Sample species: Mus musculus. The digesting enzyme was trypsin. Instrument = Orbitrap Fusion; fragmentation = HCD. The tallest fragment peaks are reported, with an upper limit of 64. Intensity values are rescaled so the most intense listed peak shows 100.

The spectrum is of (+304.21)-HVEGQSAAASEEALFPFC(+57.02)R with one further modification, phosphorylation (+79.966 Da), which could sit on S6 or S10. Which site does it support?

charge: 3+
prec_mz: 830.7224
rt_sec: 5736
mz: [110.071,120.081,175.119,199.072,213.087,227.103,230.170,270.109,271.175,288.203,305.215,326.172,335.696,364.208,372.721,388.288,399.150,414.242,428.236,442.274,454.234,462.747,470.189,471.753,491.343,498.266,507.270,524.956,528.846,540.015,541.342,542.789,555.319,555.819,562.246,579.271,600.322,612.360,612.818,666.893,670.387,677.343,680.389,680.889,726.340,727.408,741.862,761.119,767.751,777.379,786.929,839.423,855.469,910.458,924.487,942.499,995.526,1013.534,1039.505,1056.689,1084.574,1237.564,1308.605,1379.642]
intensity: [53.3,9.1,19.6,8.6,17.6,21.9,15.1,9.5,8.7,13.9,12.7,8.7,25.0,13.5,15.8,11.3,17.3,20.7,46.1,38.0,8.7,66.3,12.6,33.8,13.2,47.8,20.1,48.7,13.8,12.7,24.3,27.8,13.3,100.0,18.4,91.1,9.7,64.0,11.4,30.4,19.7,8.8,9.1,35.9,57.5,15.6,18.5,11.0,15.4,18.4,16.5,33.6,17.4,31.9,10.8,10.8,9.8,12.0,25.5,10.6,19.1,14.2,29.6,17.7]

The modified residue is S10: (+304.21)-HVEGQSAAAS(+79.97)EEALFPFC(+57.02)R. Putting the modification on S10 matches b6²⁺ at 471.753, b7²⁺ at 507.270 and b8²⁺ at 542.789; putting it on S6 does not.

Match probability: 99%
Peak assignments:
* 110.071 = Imm-H
* 120.081 = Imm-F
* 175.119 = y1
* 271.175 = b2²⁺
* 305.215 = cleaved tag
* 335.696 = b3²⁺
* 364.208 = b4²⁺
* 428.236 = b5²⁺
* 442.274 = b1
* 462.747 = b6-H2O²⁺
* 471.753 = b6²⁺
* 498.266 = b7-H2O²⁺
* 507.270 = b7²⁺
* 541.342 = b2
* 542.789 = b8²⁺
* 562.246 = y4-NH3
* 579.271 = y4
* 612.818 = b10-H3PO4²⁺
* 670.387 = b3
* 677.343 = b11-H3PO4²⁺
* 726.340 = y5
* 727.408 = b4
* 741.862 = b12-H3PO4²⁺
* 777.379 = b13-H3PO4²⁺
* 839.423 = y6
* 855.469 = b5
* 910.458 = y7
* 924.487 = b6-H2O
* 942.499 = b6
* 995.526 = b7-H2O
* 1013.534 = b7
* 1039.505 = y8
* 1084.574 = b8
* 1237.564 = y10-H3PO4
* 1308.605 = y11-H3PO4
* 1379.642 = y12-H3PO4